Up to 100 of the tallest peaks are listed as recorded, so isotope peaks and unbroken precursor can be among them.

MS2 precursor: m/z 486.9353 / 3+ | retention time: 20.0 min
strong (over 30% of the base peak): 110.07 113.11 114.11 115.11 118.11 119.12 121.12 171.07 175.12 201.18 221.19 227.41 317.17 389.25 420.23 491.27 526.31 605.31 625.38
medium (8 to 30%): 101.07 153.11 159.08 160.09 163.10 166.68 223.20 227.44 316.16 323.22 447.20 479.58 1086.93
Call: (itraq8)-DANTQVHTLR 99%
PTMs: an iTRAQ 8-plex tag on the N-terminus
Elemental formula: C54[13C]7H103N20[15N]O20
Calculated monoisotopic mass: 1457.7893 Da
Error: -3.6 ppm
Intensity explained: 70%
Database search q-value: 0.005
Marked peaks:
immonium Q	101.07
immonium H	110.07
reporter	113.11
reporter	114.11
reporter	115.11
reporter	118.11
reporter	119.12
reporter	121.12
y1+	175.12
y3+	389.25
b1+	420.23
b2+	491.27
y4+	526.31
b3+	605.31
y5+	625.38

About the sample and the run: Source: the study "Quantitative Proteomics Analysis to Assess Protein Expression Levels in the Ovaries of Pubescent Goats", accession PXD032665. The origin of the sample is Capra hircus. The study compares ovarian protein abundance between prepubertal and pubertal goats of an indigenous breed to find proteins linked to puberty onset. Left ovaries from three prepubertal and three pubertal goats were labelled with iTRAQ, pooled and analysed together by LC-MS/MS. Conditions of this sample: strain: Anhui white goat; material: ovary; itraq mix: prepubertal and pubertal ovaries. Protein cleavage by trypsin. The data come from Q Exactive HF.